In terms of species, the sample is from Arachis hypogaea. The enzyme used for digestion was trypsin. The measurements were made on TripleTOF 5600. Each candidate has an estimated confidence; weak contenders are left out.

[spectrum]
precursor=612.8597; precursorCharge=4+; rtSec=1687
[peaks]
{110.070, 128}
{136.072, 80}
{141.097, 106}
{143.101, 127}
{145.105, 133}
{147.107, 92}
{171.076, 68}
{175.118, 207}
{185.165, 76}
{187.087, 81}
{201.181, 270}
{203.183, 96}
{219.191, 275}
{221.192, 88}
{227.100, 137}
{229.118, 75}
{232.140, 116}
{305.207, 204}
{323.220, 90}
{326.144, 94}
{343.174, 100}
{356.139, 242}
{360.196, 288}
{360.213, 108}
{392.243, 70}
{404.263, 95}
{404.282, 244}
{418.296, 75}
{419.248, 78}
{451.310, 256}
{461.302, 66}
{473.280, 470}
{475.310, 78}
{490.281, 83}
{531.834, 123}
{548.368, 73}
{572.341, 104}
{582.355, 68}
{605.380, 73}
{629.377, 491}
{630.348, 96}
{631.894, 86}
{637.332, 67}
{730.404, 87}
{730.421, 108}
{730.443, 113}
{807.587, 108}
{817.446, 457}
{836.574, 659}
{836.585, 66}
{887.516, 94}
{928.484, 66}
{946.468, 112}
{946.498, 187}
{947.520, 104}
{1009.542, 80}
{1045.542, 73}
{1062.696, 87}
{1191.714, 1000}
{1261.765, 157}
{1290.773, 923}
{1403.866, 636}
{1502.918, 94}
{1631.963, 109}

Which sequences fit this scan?
[iTRAQ8plex]-VK[iTRAQ8plex]PEEVLVESTGVIGQR
Probability correct: 99%

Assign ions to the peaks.
b5: 1191.714
b6: 1290.773
b7: 1403.866
y6: 629.377
y4: 473.280
y8: 817.446
y3: 360.196
b1: 404.282
y1: 175.118
y9: 946.498
internal PE: 227.100
b4(2+): 531.834
b9: 1631.963
y7: 730.421
y5: 572.341
y3-17: 343.174
b8: 1502.918
b4: 1062.696
internal EV: 229.118
y10: 1045.542
b2: 836.585
y9-18: 928.484

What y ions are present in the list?
y1, y3, y4, y5, y6, y7, y8, y9 and y10.

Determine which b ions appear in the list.
b1, b2, b4, b5, b6, b7, b8 and b9.